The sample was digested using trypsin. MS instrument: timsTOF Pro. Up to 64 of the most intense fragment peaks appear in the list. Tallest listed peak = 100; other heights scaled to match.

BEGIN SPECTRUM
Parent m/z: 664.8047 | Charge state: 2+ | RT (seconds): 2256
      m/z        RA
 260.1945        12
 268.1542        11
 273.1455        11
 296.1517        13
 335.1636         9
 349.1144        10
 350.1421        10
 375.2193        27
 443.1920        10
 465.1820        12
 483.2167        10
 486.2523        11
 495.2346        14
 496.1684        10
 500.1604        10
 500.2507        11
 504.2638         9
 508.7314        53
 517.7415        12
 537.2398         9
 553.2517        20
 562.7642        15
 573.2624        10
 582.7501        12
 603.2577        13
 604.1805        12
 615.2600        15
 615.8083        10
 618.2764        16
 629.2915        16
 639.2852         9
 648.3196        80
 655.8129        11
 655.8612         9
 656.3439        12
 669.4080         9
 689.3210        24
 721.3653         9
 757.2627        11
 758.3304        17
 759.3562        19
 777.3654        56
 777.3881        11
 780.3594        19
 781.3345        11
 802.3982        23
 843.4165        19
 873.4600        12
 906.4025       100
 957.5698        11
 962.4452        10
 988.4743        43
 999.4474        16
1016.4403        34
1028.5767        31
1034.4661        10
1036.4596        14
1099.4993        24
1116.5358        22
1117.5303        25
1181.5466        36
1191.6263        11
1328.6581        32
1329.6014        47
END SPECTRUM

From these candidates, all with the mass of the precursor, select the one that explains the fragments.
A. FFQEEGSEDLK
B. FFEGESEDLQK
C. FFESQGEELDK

Which one? A, FFQEEGSEDLK.

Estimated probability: 0.99
Annotated peaks: {"y8": 906.4025, "y6": 648.3196, "y7": 777.3654, "y9-H2O(2+)": 508.7314, "y10": 1181.5466, "y9-H2O": 1016.4403, "y3": 375.2193, "y7-H2O": 759.3562, "y5(2+)": 296.1517, "y9(2+)": 517.7415, "y2": 260.1945, "y10-NH3(2+)": 582.7501, "y4-H2O": 486.2523, "y9": 1034.4661, "y4": 504.2638}